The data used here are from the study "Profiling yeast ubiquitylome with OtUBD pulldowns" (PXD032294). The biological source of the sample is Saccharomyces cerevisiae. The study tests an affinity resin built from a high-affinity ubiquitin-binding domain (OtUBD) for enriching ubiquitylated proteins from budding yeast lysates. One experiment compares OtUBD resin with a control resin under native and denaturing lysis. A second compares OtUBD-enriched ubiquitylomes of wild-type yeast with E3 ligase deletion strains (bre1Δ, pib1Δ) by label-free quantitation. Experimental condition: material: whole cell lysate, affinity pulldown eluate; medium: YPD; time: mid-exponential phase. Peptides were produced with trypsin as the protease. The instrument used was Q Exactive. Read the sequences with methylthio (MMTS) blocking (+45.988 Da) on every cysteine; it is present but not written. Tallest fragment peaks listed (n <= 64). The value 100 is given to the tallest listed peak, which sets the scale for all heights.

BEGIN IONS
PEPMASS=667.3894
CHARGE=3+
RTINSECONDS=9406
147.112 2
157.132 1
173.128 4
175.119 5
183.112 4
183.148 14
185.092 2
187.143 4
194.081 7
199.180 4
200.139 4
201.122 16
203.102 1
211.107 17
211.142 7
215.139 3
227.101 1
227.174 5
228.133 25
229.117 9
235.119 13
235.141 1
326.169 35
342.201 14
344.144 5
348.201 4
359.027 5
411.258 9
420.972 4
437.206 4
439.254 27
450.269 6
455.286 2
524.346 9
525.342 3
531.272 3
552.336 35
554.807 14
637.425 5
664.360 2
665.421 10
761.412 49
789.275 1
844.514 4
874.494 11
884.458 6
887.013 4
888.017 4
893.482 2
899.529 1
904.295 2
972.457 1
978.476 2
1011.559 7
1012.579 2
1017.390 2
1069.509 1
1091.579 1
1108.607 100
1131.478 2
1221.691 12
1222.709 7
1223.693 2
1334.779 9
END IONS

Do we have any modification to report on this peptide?
No, none.

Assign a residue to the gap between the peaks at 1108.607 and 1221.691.
A gap of 113.084 fits leucine or isoleucine (L/I), residue mass 113.084.

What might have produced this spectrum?
VQPLDILIPHLPSTSLTR
Estimated confidence: 0.99
Also possible: -

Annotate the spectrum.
{"173.128": "int(SL-CO)", "175.119": "y1", "183.112": "int(SL-H2O)", "183.148": "int(PL-CO)", "185.092": "int(PS)", "187.143": "int(LT-CO)", "199.180": "int(IL-CO)", "200.139": "a2", "201.122": "int(SL)", "211.107": "b2-NH3", "211.142": "int(PL)", "215.139": "int(LT)", "227.174": "int(IL)", "228.133": "b2", "229.117": "int(LD)", "235.119": "int(PH)", "326.169": "int(PLD)", "342.201": "int(LDI)", "348.201": "int(IPH)", "439.254": "int(PLDI)", "455.286": "int(LDIL)", "552.336": "int(PLDIL)", "554.807": "y10^2+", "664.360": "y6", "665.421": "int(PLDILI)", "761.412": "y7", "874.494": "y8", "887.013": "y16^2+", "1011.559": "y9", "1091.579": "y10-NH3", "1108.607": "y10", "1221.691": "y11", "1222.709": "b11-NH3", "1334.779": "y12"}

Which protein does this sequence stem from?
Arrestin-related trafficking adapter 3 (ALY2, P47029), residues 589 to 606.

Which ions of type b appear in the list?
b2.

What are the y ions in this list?
y1, y6, y7, y8, y9, y10, y11, y12 and y16.